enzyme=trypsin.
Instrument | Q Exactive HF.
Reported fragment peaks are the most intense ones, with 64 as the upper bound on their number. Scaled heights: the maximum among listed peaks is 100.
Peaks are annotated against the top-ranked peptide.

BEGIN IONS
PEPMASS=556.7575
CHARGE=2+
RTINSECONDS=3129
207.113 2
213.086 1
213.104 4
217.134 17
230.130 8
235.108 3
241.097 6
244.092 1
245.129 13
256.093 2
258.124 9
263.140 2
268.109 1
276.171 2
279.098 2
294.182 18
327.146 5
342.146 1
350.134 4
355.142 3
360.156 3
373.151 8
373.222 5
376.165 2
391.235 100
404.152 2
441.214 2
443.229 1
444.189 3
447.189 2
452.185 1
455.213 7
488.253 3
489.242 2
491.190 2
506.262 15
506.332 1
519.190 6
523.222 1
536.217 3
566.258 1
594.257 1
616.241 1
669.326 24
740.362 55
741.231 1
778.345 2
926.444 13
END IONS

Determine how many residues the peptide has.
9 residues in total.

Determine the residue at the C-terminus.
Lysine, symbol K.

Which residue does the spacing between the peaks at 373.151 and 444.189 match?
A residue mass of 71.037, that of alanine (A), matches the observed gap of 71.038.

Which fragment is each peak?
- 294.182: y(2)
- 391.235: y(3)
- 506.262: y(4)
- 669.326: y(5)
- 740.362: y(6)
- 926.444: y(7)
- 373.151: b(3)
- 444.189: b(4)
- 276.171: y(2)-H2O
- 373.222: y(3)-H2O
- 488.253: y(4)-H2O
- 455.213: y(7)-NH3(2+)
- 355.142: b(3)-H2O
- 207.113: int(AY-CO)
- 213.086: int(DP)
- 217.134: int(PF-CO)
- 230.130: int(AW-CO)
- 235.108: int(AY)
- 245.129: int(PF)
- 258.124: int(AW)
- 279.098: int(YD)
- 350.134: int(AYD)
- 360.156: int(DPF)
- 447.189: int(AYDP)
- 523.222: int(YDPF)
- 536.217: int(WAYD)

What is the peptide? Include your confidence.
DAWAYDPFK (confidence 0.99)

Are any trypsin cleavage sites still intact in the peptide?
No site was missed.

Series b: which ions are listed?
b3 and b4.